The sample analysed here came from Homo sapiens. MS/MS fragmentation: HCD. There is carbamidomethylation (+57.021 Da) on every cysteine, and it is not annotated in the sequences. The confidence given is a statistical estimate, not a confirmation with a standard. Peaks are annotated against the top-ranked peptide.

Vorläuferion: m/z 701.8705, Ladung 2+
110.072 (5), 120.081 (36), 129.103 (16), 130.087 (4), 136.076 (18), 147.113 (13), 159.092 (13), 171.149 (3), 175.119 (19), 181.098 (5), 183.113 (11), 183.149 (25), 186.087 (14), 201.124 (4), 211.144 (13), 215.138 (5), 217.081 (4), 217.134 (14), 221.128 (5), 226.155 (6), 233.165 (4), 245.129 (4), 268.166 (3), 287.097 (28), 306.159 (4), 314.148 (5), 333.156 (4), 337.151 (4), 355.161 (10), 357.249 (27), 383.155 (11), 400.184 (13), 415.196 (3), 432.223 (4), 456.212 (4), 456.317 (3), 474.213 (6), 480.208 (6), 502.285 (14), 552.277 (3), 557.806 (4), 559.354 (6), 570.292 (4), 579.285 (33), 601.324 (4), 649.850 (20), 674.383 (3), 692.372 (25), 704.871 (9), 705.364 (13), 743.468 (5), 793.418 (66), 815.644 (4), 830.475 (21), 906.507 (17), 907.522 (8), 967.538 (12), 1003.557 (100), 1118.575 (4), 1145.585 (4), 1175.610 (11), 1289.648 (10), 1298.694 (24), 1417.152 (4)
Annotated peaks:
- 175.12: y1
- 432.22: y3
- 579.29: y4
- 692.37: y5
- 793.42: y6
- 906.51: y7
- 1003.56: y8
- 502.29: y8++
- 1289.65: y11
- 400.18: b4
- 415.20: y3-NH3
- 383.16: b4-NH3
- 480.21: b5-NH3
- 201.12: a2
- 183.15: PI-CO internal
- 211.14: PI internal
- 215.14: IT internal
- 287.10: N(+0.98)GN internal
- 120.08: imm F
Candidates, best first:
- IN(+0.98)GNPITIFQER, probability 0.65
- INGN(+0.98)PITIFQER, probability 0.30
The peaks do not settle the modification site.
From protein: Glyceraldehyde-3-phosphate dehydrogenase (GAPDH, P04406)
Species: Homo sapiens